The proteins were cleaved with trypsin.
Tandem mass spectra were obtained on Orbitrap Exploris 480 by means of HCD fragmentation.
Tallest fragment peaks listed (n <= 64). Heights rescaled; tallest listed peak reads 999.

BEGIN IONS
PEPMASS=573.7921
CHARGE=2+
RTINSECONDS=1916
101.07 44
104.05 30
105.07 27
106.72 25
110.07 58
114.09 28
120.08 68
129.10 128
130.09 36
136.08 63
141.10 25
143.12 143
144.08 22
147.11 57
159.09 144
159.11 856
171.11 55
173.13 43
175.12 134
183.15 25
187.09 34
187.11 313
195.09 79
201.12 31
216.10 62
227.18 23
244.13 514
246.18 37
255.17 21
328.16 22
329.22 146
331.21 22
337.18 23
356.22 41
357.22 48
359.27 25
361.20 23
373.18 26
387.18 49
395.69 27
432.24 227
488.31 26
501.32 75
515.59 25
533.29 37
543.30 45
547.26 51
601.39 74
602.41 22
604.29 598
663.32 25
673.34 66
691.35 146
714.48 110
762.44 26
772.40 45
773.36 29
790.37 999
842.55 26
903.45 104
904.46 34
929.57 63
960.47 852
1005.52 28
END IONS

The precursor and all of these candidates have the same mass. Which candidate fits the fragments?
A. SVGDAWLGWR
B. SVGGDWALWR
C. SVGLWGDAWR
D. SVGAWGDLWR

The answer is SVGLWGDAWR, option C. Totals of matched b and y ions: 6 for A, 6 for B, 13 for C and 6 for D.

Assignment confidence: 99%
Identified fragments: y(1) at 175.12, y(2) at 361.20, y(3) at 432.24, y(4) at 547.26, y(5) at 604.29, y(6) at 790.37, y(6)^2+ at 395.69, y(7) at 903.45, y(8) at 960.47, b(2) at 187.11, b(3) at 244.13, b(4) at 357.22, b(5) at 543.30, y(6)-NH3^2+ at 387.18, a(2) at 159.11, a(4) at 329.22, int GL-CO at 143.12, int GL at 171.11, W immonium at 159.09
Probably co-isolated: GHPLGATGVSQIIELVK (3+), giving y(1) at 147.11, b(2) at 195.09, y(2) at 246.18, y(3) at 359.27, y(4) at 488.31, b(6) at 533.29, y(5) at 601.39, b(8) at 691.35, y(6) at 714.48, y(8) at 929.57, b(11) at 1005.52